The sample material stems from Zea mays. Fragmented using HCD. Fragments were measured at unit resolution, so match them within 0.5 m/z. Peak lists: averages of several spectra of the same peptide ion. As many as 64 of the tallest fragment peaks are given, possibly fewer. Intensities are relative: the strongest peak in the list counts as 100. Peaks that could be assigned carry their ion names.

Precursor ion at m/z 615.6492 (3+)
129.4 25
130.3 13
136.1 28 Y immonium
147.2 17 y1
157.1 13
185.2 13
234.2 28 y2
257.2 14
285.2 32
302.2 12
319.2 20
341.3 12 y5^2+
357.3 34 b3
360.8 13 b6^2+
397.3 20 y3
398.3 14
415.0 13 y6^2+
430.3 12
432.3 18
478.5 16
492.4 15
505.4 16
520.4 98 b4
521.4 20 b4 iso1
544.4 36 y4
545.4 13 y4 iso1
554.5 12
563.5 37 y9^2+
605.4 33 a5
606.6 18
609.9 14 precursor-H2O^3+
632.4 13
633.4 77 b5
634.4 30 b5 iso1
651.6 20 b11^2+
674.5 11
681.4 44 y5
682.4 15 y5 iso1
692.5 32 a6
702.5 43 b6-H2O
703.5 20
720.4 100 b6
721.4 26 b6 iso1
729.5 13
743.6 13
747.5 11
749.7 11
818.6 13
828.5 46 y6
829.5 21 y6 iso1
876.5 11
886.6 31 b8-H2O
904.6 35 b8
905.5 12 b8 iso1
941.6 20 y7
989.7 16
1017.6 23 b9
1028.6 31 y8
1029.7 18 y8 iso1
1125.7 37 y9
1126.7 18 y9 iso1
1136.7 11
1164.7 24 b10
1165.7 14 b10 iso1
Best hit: RAEYLSPSLFHFYSK
Assignment confidence: 99%
Calculated monoisotopic mass: 1843.9257 Da
Share of listed intensity explained: 74%
Backbone bonds with an ion: 12 of 14
Stretches of unproven order: R1-E3